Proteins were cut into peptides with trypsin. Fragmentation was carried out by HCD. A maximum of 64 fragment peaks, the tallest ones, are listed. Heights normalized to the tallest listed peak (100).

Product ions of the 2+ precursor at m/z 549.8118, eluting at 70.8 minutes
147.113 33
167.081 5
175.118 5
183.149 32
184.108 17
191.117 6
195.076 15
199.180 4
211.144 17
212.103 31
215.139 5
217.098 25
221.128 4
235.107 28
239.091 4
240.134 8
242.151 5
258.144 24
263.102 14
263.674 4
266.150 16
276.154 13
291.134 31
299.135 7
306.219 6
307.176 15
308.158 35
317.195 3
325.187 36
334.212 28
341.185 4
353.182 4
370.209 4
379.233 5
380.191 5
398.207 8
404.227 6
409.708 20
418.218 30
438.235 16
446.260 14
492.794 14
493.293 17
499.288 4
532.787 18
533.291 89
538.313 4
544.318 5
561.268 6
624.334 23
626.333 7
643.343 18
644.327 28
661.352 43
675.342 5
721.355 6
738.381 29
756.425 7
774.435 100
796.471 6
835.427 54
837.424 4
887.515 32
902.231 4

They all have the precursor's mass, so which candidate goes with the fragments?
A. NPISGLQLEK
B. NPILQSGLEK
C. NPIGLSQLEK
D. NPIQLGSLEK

Choose B, NPILQSGLEK. Looking at matched b and y ions, we get 7 for A, 10 for B, 7 for C and 8 for D.

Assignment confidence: 0.99
Peak assignments: y1 at 147.113 | internal PI-CO at 183.149 | a2 at 184.108 | b2-NH3 at 195.076 | internal PI at 211.144 | b2 at 212.103 | internal LQ at 242.151 | y2-H2O at 258.144 | y2 at 276.154 | b3-H2O at 307.176 | b3-NH3 at 308.158 | b3 at 325.187 | y4 at 446.260 | y9(2+) at 492.794 | y9(2+)+i at 493.293 | y5 at 533.291 | y6-H2O at 643.343 | y6-NH3 at 644.327 | y6 at 661.352 | y7-H2O at 756.425 | y7 at 774.435 | y8 at 887.515